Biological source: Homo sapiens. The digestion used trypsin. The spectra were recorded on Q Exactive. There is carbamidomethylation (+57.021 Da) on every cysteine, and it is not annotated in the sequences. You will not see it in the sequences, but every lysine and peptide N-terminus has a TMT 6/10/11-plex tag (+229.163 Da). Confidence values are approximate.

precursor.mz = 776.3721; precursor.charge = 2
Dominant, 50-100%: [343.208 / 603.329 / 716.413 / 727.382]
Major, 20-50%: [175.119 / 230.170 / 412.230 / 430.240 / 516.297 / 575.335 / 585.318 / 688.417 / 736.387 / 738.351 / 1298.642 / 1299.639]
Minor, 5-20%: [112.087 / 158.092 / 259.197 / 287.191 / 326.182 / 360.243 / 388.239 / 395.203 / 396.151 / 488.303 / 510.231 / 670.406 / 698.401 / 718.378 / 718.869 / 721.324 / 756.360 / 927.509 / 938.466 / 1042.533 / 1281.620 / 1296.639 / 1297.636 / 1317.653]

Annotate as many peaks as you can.
y1 +R	175.119
y3 +PA	343.208
b1 +G	287.191
b2 +T	388.239
b3 +Q	516.297
b4 +S	603.329
b5 +I	716.413
b7 +PN	927.509
b8 +D	1042.533
y1-NH3	158.092
y3-NH3	326.182
y4-H3PO4	412.230
y7-H3PO4	738.351
y9-H3PO4	938.466
b4-H2O	585.318
b5-H2O	698.401
a1	259.197
a2	360.243
a3	488.303
a4	575.335
a5	688.417
precursor-H3PO4 2+	727.382
imm(R-NH3)	112.087
cleaved tag	230.170

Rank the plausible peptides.
- GTQSIPNDS[+79.9663]PAR [99%]